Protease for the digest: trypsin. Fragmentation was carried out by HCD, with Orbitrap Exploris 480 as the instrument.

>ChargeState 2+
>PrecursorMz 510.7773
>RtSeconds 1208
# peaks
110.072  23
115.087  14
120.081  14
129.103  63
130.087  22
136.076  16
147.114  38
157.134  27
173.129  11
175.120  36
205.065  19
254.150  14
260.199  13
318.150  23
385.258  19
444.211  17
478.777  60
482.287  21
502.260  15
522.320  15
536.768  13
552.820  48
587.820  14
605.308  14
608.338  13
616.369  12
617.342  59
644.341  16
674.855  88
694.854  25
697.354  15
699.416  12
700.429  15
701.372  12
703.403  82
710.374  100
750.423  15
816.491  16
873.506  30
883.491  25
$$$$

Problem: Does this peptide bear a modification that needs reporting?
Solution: Yes, this peptide has oxidation on M1.

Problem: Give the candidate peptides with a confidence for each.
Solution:
  M[Oxidation]GISNELIK: high, 99%

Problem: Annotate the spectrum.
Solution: y1-H2O+ 129.103; y1-NH3+ 130.087; y1+ 147.114; b2+ 205.065; b3-CH4SO+ 254.150; y2+ 260.199; b3+ 318.150; int ISNE 444.211; precursor-CH4SO++ 478.777; precursor-NH3++ 502.260; y5+ 616.369; b7-CH4SO+ 697.354; y6+ 703.403; y7+ 816.491; y8+ 873.506

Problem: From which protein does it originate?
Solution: peptidylprolyl isomerase (slyD, Q6LZQ2, Methanococcus maripaludis), residues 199 to 207.

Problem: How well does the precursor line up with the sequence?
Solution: Computed m/z 510.7733, giving +7.7 ppm error.

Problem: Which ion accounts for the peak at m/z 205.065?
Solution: The m/z 205.065 peak is b2+, meaning the first 2 residues (MG), charge 1+.

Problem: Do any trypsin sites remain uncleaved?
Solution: None were missed.